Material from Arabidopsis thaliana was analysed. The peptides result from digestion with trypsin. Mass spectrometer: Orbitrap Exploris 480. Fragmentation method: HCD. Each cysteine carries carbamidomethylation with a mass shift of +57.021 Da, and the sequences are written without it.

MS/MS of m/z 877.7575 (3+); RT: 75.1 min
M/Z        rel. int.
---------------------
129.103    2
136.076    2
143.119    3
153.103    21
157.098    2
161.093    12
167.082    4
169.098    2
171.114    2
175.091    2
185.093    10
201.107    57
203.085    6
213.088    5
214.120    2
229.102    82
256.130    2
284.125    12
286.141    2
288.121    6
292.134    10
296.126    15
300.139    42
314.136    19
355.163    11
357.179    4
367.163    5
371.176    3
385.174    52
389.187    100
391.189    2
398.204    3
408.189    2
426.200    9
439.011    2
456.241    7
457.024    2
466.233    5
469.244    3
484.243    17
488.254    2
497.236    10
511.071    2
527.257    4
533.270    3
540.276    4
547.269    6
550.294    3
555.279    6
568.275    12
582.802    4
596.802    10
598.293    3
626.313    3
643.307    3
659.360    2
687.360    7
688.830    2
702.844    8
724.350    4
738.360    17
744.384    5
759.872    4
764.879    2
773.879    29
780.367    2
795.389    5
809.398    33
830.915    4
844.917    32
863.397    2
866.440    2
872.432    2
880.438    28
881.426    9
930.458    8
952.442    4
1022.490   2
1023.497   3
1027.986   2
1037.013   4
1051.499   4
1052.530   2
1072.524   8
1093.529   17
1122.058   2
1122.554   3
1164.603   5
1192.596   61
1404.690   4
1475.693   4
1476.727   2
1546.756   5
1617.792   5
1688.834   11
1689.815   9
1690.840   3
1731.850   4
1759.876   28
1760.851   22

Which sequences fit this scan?
AVEIHHGWYVPDAAAAAPSEAVPMAA
Est. probability: 0.99

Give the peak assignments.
{"Y immonium": 136.08, "a2": 143.12, "b2-H2O": 153.10, "int. PS-CO": 157.10, "y2": 161.09, "int. PS-H2O": 167.08, "int. AP": 169.10, "b2": 171.11, "int. MA-CO": 175.09, "int. PS": 185.09, "int. PM-CO": 201.11, "int. MA": 203.09, "int. PD": 213.09, "int. AAA": 214.12, "int. PM": 229.10, "int. APS": 256.13, "int. PDA": 284.13, "int. SEA": 288.12, "y3": 292.13, "int. PSE-H2O": 296.13, "int. PMA": 300.14, "int. PSE": 314.14, "int. PDAA": 355.16, "y4-H2O": 371.18, "int. APSE": 385.17, "y4": 389.19, "int. PDAAA": 426.20, "int. PSEAV": 484.24, "y5": 488.25, "int. PDAAAA": 497.24, "b9 2+": 547.27, "b5": 550.29, "b10 2+": 596.80, "b6": 687.36, "b12 2+": 702.84, "b13 2+": 738.36, "b7": 744.38, "b14-H2O 2+": 764.88, "b14 2+": 773.88, "b15 2+": 809.40, "b16 2+": 844.92, "y9": 872.43, "b17 2+": 880.44, "b8": 930.46, "b20-H2O 2+": 1027.99, "b20 2+": 1037.01, "b21 2+": 1072.52, "b9": 1093.53, "b22 2+": 1122.06, "b22 2+ isotope": 1122.55, "a10": 1164.60, "b10": 1192.60, "b12": 1404.69, "b14": 1546.76, "b15": 1617.79, "b16": 1688.83, "b17": 1759.88}

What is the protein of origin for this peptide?
Small ribosomal subunit protein bS20c (RPS20, Q9ASV6), residues 177 to 202 (other genes whose proteins hold it: 1).